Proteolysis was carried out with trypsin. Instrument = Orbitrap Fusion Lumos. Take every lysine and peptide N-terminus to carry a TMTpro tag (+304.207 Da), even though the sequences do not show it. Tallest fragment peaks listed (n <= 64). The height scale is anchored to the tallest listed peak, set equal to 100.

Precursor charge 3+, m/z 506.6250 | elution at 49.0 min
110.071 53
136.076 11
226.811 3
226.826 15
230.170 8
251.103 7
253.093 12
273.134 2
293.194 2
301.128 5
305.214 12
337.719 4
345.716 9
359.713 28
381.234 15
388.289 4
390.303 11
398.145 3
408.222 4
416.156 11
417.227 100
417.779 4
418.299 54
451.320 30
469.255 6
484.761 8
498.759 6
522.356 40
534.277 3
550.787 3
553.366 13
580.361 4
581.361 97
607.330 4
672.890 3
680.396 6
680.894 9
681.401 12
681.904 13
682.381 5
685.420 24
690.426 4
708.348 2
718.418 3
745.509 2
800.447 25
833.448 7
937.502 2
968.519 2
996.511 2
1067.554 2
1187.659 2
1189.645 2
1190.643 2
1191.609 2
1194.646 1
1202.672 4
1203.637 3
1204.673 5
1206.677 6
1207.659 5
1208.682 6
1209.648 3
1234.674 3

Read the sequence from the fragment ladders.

The precursor sits at m/z 506.6250 with charge 3+, so the neutral mass is 1516.853 Da.

The y series is read from the C-terminus and starts from water plus a proton (19.018):
y1 451.320: +432.302 = K(+304.21)
y2 522.356: +71.036 = A
y3 685.420: +163.064 = Y
y4 800.447: +115.027 = D
y5 937.502: +137.055 = H
Whole peptide (MH+) minus the last y ion: 580.36 = a mass that would fit L/I + Y, after taking off the terminal +304.21

b series, read from the N-terminus, beginning at a proton (1.007):
b1 418.299: +417.292 = L/I with the terminal +304.21
b2 581.361: +163.062 = Y
b3 718.418: +137.057 = H
b4 833.448: +115.030 = D
b5 996.511: +163.063 = Y
b6 1067.554: +71.043 = A
End of the b ladder to MH+ - H2O: 432.30 = K(+304.21)

Result: LYHDYAK, 1516.854 Da (calculated). Caveat: nothing in these steps tells L from I.

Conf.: very high
Identified fragments: 110.071 (H immonium); 136.076 (Y immonium); 253.093 (internal HD); 273.134 (internal YH-CO); 301.128 (internal YH); 305.214 (whole tag); 359.713 (b3++); 390.303 (a1+); 408.222 (b4-H2O++); 416.156 (internal YHD); 417.227 (b4++); 418.299 (b1+); 451.320 (y1+); 469.255 (y5++); 498.759 (b5++); 522.356 (y2+); 534.277 (b6++); 550.787 (y6++); 553.366 (a2+); 581.361 (b2+); 685.420 (y3+); 690.426 (a3+); 718.418 (b3+); 800.447 (y4+); 833.448 (b4+); 937.502 (y5+); 968.519 (a5+); 996.511 (b5+); 1067.554 (b6+)